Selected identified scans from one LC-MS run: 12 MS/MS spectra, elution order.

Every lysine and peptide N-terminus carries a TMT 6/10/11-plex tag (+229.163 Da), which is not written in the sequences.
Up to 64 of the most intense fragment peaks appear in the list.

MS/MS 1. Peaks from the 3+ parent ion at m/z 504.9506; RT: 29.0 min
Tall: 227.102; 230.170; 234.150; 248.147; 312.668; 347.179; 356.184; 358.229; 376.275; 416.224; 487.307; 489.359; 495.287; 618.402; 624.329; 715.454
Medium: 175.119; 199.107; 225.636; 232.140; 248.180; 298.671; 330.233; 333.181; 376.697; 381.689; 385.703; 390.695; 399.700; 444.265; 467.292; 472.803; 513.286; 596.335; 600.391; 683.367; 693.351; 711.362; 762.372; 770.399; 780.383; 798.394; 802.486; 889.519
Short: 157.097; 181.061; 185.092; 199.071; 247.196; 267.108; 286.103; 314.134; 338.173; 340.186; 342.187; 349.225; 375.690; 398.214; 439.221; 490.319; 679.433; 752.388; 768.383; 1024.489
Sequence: QHESSPEIK - 0.99
Mods: only the fixed ones
Precursor error: -3.3 ppm
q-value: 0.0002
Precursor neutral mass: 1511.830 Da
Residues the ladder does not order: none
Explained peaks:
157.097: internal SP-CO
185.092: internal SP
199.107: internal PE-CO
227.102: internal PE
230.170: whole tag
248.147: b2++
267.108: internal HE
312.668: b3++
314.134: internal SPE
330.233: a1+
340.186: internal PEI
347.179: b4-H2O++
349.225: y4-H2O++
356.184: b4++
358.229: b1+
376.275: y1+
390.695: b5-H2O++
399.700: b5++
439.221: b6-H2O++
467.292: a2+
489.359: y2+
495.287: b2+
596.335: a3+
600.391: y3-H2O+
618.402: y3+
624.329: b3+
683.367: a4+
693.351: b4-H2O+
711.362: b4+
715.454: y4+
770.399: a5+
780.383: b5-H2O+
798.394: b5+
802.486: y5+
889.519: y6+
1024.489: b7+

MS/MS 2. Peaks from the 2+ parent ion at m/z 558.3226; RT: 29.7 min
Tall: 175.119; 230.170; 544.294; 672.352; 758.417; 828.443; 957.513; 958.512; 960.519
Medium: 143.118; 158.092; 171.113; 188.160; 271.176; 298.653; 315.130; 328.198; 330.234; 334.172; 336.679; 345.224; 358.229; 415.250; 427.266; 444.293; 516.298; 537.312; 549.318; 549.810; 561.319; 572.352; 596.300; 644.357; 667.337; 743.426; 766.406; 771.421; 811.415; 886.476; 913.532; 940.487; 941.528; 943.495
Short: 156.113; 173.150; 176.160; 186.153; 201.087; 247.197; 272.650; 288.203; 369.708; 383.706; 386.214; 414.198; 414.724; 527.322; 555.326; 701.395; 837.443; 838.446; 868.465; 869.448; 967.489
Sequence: QGEQVGIR - 0.99
Mods: only the fixed ones
Precursor error: +0.8 ppm
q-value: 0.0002
Precursor neutral mass: 1114.631 Da
Residues the ladder does not order: none
Explained peaks:
143.118: internal GI-CO
158.092: y1-NH3+
171.113: internal GI
175.119: y1+
230.170: whole tag
271.176: y2-NH3+
288.203: y2+
315.130: internal GEQ
328.198: y3-NH3+
330.234: a1+
345.224: y3+
358.229: b1+
414.198: internal GEQV
415.250: b2+
427.266: y4-NH3+
444.293: y4+
516.298: a3+
544.294: b3+
549.318: precursor-H2O++
549.810: precursor-NH3++
555.326: y5-NH3+
572.352: y5+
644.357: a4+
672.352: b4+
701.395: y6+
743.426: a5+
758.417: y7+
771.421: b5+
811.415: b6-NH3+
828.443: b6+
913.532: a7+
941.528: b7+

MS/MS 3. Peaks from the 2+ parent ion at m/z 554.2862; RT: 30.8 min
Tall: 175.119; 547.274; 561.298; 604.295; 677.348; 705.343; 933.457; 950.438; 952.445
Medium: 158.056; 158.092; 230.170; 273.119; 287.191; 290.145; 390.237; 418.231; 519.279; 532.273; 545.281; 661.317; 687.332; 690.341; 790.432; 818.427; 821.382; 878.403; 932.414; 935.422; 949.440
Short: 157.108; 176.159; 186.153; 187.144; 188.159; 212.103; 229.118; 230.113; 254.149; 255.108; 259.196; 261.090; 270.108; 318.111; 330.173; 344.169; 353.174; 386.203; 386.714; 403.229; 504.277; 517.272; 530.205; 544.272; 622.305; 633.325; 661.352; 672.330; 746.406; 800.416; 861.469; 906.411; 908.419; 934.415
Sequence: GMEGTIDR - 0.99
Mods: only the fixed ones
Precursor error: -1.3 ppm
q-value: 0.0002
Precursor neutral mass: 1106.558 Da
Residues the ladder does not order: none
Explained peaks:
157.108: y1-H2O+
158.092: y1-NH3+
175.119: y1+
229.118: internal ID
230.170: whole tag
259.196: a1+
261.090: internal ME
273.119: y2-NH3+
287.191: b1+
290.145: y2+
318.111: internal MEG
386.203: y3-NH3+
390.237: a2+
403.229: y3+
418.231: b2+
504.277: y4+
519.279: a3+
544.272: y5-NH3+
545.281: precursor-H2O++
547.274: b3+
561.298: y5+
604.295: b4+
672.330: y6-H2O+
677.348: a5+
687.332: b5-H2O+
690.341: y6+
705.343: b5+
790.432: a6+
800.416: b6-H2O+
818.427: b6+
821.382: y7+
933.457: b7+

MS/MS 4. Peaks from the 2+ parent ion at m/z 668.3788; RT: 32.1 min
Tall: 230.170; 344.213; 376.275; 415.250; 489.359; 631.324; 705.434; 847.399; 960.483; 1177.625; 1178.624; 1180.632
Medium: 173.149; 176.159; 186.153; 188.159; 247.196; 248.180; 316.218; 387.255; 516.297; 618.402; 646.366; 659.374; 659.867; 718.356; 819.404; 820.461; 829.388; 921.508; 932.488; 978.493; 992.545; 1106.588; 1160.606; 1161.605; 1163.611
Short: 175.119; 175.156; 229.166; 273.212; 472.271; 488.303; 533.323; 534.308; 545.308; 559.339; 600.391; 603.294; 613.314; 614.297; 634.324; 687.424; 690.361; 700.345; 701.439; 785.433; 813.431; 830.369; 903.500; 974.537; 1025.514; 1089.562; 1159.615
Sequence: NATDSEIK - 0.99
Mods: only the fixed ones
Precursor error: -1.3 ppm
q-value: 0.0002
Precursor neutral mass: 1334.743 Da
Residues the ladder does not order: none
Explained peaks:
230.170: whole tag
316.218: a1+
344.213: b1+
376.275: y1+
387.255: a2+
415.250: b2+
488.303: a3+
489.359: y2+
516.297: b3+
600.391: y3-H2O+
613.314: b4-H2O+
614.297: b4-NH3+
618.402: y3+
631.324: b4+
659.374: precursor-H2O++
659.867: precursor-NH3++
687.424: y4-H2O+
690.361: a5+
700.345: b5-H2O+
705.434: y4+
718.356: b5+
819.404: a6+
820.461: y5+
829.388: b6-H2O+
830.369: b6-NH3+
847.399: b6+
903.500: y6-H2O+
921.508: y6+
932.488: a7+
960.483: b7+
974.537: y7-H2O+
992.545: y7+

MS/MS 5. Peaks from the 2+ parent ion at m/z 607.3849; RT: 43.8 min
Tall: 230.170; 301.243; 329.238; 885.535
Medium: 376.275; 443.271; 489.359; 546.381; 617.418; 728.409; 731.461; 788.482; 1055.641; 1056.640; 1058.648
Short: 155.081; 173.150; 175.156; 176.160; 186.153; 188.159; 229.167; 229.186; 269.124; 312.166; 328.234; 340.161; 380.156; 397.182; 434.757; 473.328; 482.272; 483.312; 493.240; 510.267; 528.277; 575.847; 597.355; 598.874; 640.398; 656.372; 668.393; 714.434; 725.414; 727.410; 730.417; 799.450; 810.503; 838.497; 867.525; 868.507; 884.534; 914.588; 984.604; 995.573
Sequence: VPGNAGLK - 0.99
Mods: only the fixed ones
Precursor error: -3.6 ppm
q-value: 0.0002
Precursor neutral mass: 1212.755 Da
Residues the ladder does not order: none
Explained peaks:
155.081: internal PG
230.170: whole tag
269.124: internal PGN
301.243: a1+
329.238: b1+
340.161: internal PGNA
376.275: y1+
397.182: internal PGNAG
434.757: y7-NH3++
443.271: y7++
483.312: b3+
489.359: y2+
510.267: internal PGNAGL
546.381: y3+
597.355: b4+
598.874: precursor-NH3++
617.418: y4+
640.398: a5+
668.393: b5+
714.434: y5-NH3+
725.414: b6+
731.461: y5+
788.482: y6+
810.503: a7+
838.497: b7+
868.507: y7-NH3+
885.535: y7+

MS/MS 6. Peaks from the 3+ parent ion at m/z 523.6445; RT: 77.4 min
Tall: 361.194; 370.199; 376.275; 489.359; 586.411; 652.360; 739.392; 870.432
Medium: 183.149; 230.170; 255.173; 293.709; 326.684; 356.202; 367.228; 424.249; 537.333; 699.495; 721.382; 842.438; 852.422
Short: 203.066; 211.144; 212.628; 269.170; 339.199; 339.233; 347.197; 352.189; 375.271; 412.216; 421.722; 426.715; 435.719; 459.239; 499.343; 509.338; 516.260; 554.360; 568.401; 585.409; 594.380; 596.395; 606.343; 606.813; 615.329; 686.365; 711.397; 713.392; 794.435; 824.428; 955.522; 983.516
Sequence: HGLDSMLPIK - 0.99
Mods: only the fixed ones
Precursor error: -2.9 ppm
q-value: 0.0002
Precursor neutral mass: 1567.912 Da
Residues the ladder does not order: none
Explained peaks:
183.149: internal LP-CO
203.066: internal DS
211.144: internal LP
212.628: b2++
230.170: whole tag
269.170: b3++
293.709: y3++
326.684: b4++
339.233: a1+
361.194: b5-H2O++
367.228: b1+
370.199: b5++
376.275: y1+
424.249: b2+
426.715: b6-H2O++
435.719: b6++
489.359: y2+
509.338: a3+
537.333: b3+
568.401: y3-H2O+
586.411: y3+
652.360: b4+
699.495: y4+
711.397: a5+
721.382: b5-H2O+
739.392: b5+
842.438: a6+
852.422: b6-H2O+
870.432: b6+
955.522: a7+
983.516: b7+

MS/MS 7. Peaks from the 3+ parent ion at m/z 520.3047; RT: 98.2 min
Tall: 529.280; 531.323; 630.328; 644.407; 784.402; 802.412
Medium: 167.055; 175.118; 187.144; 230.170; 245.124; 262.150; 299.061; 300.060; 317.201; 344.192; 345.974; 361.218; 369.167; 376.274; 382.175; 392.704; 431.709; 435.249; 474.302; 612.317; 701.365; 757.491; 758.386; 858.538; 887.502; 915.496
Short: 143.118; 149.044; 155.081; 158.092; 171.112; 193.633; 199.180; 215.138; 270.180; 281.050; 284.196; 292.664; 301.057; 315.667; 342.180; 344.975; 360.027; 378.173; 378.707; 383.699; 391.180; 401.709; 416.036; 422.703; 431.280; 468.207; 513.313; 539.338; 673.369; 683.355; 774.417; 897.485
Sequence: SPDTATLLGIVSR - 0.99
Mods: only the fixed ones
Precursor error: -0.4 ppm
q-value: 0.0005
Precursor neutral mass: 1557.892 Da
Residues the ladder does not order: P2-D3
Explained peaks:
143.118: internal LG-CO
158.092: y1-NH3+
171.112: internal LG
175.118: y1+
187.144: internal TL-CO
215.138: internal TL
230.170: whole tag
245.124: y2-NH3+
262.150: y2+
270.180: internal GIV
284.196: internal LLG
317.201: b1+
344.192: y3-NH3+
361.218: y3+
474.302: y4+
513.313: y5-H2O+
529.280: b3+
531.323: y5+
612.317: b4-H2O+
630.328: b4+
644.407: y6+
673.369: a5+
683.355: b5-H2O+
701.365: b5+
757.491: y7+
774.417: a6+
784.402: b6-H2O+
802.412: b6+
858.538: y8+
887.502: a7+
897.485: b7-H2O+
915.496: b7+

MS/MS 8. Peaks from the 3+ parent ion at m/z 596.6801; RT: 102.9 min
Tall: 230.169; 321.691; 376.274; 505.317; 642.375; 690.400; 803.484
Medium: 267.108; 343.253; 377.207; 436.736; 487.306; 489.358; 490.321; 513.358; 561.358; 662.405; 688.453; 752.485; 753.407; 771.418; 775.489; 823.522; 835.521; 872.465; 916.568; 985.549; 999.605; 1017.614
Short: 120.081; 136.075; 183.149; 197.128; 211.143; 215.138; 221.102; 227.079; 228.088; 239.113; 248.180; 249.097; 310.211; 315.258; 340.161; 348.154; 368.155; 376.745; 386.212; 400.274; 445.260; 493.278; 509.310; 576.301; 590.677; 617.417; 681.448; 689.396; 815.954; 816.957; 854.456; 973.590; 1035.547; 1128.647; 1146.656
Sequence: LFAEILTEHEK - 0.99
Mods: only the fixed ones
Precursor error: -2.8 ppm
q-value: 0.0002
Precursor neutral mass: 1787.018 Da
Residues the ladder does not order: none
Explained peaks:
120.081: immonium F
197.128: internal LT-H2O
215.138: internal LT
230.169: whole tag
239.113: internal EH-CO
249.097: internal EH-H2O
267.108: internal EH
315.258: a1+
321.691: y3++
343.253: b1+
348.154: internal FAE
368.155: internal TEH
376.274: y1+
377.207: y4-H2O++
386.212: y4++
436.736: y5++
487.306: y2-H2O+
490.321: b2+
493.278: y6++
505.317: y2+
561.358: b3+
590.677: precursor-H2O+++
642.375: y3+
662.405: a4+
690.400: b4+
753.407: y4-H2O+
771.418: y4+
775.489: a5+
803.484: b5+
854.456: y5-H2O+
872.465: y5+
916.568: b6+
985.549: y6+
999.605: b7-H2O+
1017.614: b7+
1128.647: b8-H2O+
1146.656: b8+

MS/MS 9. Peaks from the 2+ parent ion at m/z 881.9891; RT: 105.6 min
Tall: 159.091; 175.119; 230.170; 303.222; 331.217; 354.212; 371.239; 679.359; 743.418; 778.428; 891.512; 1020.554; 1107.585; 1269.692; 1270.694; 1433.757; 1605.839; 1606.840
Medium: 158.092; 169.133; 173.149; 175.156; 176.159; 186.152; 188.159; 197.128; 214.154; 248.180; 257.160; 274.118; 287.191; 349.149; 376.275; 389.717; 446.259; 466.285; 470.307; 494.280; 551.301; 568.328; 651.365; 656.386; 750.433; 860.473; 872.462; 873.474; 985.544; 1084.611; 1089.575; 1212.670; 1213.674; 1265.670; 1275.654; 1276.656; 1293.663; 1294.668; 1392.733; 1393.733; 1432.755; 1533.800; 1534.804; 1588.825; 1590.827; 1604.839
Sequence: TYGQVLESWVPVR - 0.99
Mods: only the fixed ones
Precursor error: +1.1 ppm
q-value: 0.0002
Precursor neutral mass: 1761.964 Da
Residues the ladder does not order: P11-V12
Explained peaks:
158.092: y1-NH3+
159.091: immonium W
169.133: internal VP-CO
175.119: y1+
197.128: internal VP
230.170: whole tag
257.160: y2-NH3+
274.118: internal SW
303.222: a1+
331.217: b1+
349.149: internal YGQ
354.212: y3-NH3+
371.239: y3+
466.285: a2+
470.307: y4+
494.280: b2+
551.301: b3+
651.365: a4+
656.386: y5+
679.359: b4+
743.418: y6+
750.433: a5+
778.428: b5+
872.462: y7+
873.474: precursor-NH3++
891.512: b6+
985.544: y8+
1020.554: b7+
1084.611: y9+
1089.575: b8-H2O+
1107.585: b8+
1212.670: y10+
1213.674: y10+ 13C
1265.670: a9+
1269.692: y11+
1270.694: y11+ 13C
1275.654: b9-H2O+
1276.656: b9-H2O+ 13C
1293.663: b9+
1294.668: b9+ 13C
1392.733: b10+
1393.733: b10+ 13C
1432.755: y12+
1433.757: y12+ 13C

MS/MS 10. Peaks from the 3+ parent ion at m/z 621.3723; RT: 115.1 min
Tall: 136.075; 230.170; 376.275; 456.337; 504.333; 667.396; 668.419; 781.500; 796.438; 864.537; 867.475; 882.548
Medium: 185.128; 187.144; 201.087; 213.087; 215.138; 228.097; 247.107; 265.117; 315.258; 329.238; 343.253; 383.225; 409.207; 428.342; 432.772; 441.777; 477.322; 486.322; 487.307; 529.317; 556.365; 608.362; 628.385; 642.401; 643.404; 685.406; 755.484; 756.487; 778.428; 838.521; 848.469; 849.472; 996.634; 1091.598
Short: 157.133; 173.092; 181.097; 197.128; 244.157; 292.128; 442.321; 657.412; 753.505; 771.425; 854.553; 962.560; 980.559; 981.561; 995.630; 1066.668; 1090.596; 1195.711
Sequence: LLPDITIAEYQK - 0.99
Mods: only the fixed ones
Precursor error: -0.8 ppm
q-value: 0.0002
Precursor neutral mass: 1861.095 Da
Residues the ladder does not order: P3-D4
Explained peaks:
136.075: immonium Y
157.133: internal IA-CO
173.092: internal AE-CO
185.128: internal IA
187.144: internal IT-CO
197.128: internal IT-H2O
201.087: internal AE
213.087: internal PD
215.138: internal IT
230.170: whole tag
244.157: y2-NH3++
292.128: internal YQ
315.258: a1+
343.253: b1+
376.275: y1+
428.342: a2+
456.337: b2+
486.322: y2-H2O+
487.307: y2-NH3+
504.333: y2+
667.396: y3+
668.419: b4+
753.505: a5+
778.428: y4-H2O+
781.500: b5+
796.438: y4+
849.472: y5-H2O+
854.553: a6+
864.537: b6-H2O+
867.475: y5+
882.548: b6+
980.559: y6+
981.561: y6+ 13C
995.630: b7+
1066.668: b8+
1195.711: b9+

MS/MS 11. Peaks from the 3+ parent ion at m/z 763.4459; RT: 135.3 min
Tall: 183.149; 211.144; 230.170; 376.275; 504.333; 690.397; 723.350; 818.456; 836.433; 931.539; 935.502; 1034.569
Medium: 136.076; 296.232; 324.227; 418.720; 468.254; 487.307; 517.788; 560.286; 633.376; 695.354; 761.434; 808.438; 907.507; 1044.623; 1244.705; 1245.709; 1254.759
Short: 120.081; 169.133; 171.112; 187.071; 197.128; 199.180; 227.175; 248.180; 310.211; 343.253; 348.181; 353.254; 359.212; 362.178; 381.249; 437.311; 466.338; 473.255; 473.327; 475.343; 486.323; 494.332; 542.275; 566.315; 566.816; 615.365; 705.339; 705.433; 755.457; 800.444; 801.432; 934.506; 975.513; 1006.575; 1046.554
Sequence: ENSYLVVPLILGAGEQK - 0.99
Mods: only the fixed ones
Precursor error: -1.5 ppm
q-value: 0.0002
Precursor neutral mass: 2287.316 Da
Residues the ladder does not order: P8-L9
Explained peaks:
136.076: immonium Y
169.133: internal VP-CO
171.112: internal LG
183.149: internal PL-CO
187.071: internal GE
197.128: internal VP
199.180: internal LI-CO
211.144: internal PL
227.175: internal LI
230.170: whole tag
310.211: internal VPL
324.227: internal PLI
359.212: b1+
376.275: y1+
437.311: internal PLIL
473.255: b2+
486.323: y2-H2O+
487.307: y2-NH3+
494.332: internal PLILG
504.333: y2+
542.275: b3-H2O+
560.286: b3+
615.365: y3-H2O+
633.376: y3+
690.397: y4+
695.354: a4+
705.339: b4-H2O+
723.350: b4+
761.434: y5+
800.444: y6-H2O+
801.432: y6-NH3+
808.438: a5+
818.456: y6+
836.433: b5+
907.507: a6+
931.539: y7+
935.502: b6+
1006.575: a7+
1034.569: b7+
1044.623: y8+
1244.705: b9+
1245.709: b9+ 13C
1254.759: y10+

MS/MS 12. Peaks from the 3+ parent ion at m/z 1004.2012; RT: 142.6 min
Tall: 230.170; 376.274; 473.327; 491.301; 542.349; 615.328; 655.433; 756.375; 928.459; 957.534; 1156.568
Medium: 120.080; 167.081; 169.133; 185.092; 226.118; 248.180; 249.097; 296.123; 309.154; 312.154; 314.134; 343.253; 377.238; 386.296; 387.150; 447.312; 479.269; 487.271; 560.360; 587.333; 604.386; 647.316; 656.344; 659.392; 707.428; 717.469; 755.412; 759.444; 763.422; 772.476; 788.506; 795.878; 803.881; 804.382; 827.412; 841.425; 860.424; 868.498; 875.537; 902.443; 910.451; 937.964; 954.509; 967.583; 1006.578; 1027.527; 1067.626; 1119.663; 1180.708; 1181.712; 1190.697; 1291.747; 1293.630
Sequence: FTYDATVEHPSELTALMSALIDK - 0.99
Mods: only the fixed ones
Precursor error: +1.4 ppm
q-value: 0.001
Precursor neutral mass: 3009.582 Da
Residues the ladder does not order: T2-D4, P10-E12
Explained peaks:
120.080: immonium F
167.081: internal PS-H2O
185.092: internal PS
230.170: whole tag
296.123: internal PSE-H2O
314.134: internal PSE
376.274: y1+
377.238: b1+
491.301: y2+
604.386: y3+
647.316: b9++
717.469: y4+
756.375: b4+
788.506: y5+
803.881: b12++
804.382: b12++ 13C
827.412: b5+
860.424: b13++
875.537: y6+
910.451: b6-H2O+
928.459: b6+
1006.578: y7+
1027.527: b7+
1119.663: y8+
1156.568: b8+
1190.697: y9+
1291.747: y10+
1293.630: b9+

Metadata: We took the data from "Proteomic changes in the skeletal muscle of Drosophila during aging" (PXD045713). Taxonomy: Drosophila melanogaster. Sample conditions: run type: fraction series; strain: w1118; material: thorax (skeletal muscle), male; mixed conditions: age 1 week and 8 weeks; fraction: 2. Digested with trypsin. Peptides were fragmented with HCD and the spectra were recorded on Orbitrap Fusion.